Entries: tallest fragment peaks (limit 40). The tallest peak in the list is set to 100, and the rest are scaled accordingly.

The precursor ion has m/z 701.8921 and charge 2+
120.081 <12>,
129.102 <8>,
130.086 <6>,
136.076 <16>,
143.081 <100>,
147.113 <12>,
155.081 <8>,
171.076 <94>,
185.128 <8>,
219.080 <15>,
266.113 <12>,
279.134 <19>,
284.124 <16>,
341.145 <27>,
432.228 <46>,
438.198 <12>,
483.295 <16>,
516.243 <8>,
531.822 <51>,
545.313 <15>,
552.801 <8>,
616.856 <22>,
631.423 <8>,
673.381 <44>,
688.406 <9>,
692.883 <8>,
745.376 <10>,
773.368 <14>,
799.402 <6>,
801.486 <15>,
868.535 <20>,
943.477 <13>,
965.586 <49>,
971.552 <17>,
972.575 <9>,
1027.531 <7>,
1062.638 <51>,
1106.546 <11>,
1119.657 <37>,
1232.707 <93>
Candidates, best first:
1. GP[Oxidation]P[Oxidation]GPPPLILPGMK | strong
Modifications: oxidation on P2 and oxidation on P3
Molecular formula: C65H107N15O17S
Intensity explained: 80%
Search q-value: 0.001
Organism: Rattus norvegicus
Precursor neutral mass: 1401.770 Da
Stretches of unproven order: P7-I9, P11-M13
Peaks accounted for: 143.081 is a(2); 171.076 is b(2); 1232.707 is y(12); 1062.638 is y(10); 531.822 is y(10)^2; 965.586 is y(9); 432.228 is y(4); 673.381 is y(13)^2; 1119.657 is y(11); 341.145 is b(4); 616.856 is y(12)^2; 868.535 is y(8); 971.552 is b(10); 284.124 is b(3); 483.295 is y(9)^2; 545.313 is y(5); 147.113 is y(1); 438.198 is b(5); 266.113 is b(3)-H2O; 692.883 is prec-H2O^2; 155.081 is internal-GP; 129.102 is y(1)-H2O; 130.086 is y(1)-NH3

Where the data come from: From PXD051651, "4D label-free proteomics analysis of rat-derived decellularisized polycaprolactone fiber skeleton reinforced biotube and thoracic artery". organism=Rattus norvegicus. The sample: material: decellularized polycaprolactone fiber reinforced biotube. enzyme=trypsin. Which instrument and fragmentation? Orbitrap Fusion and HCD.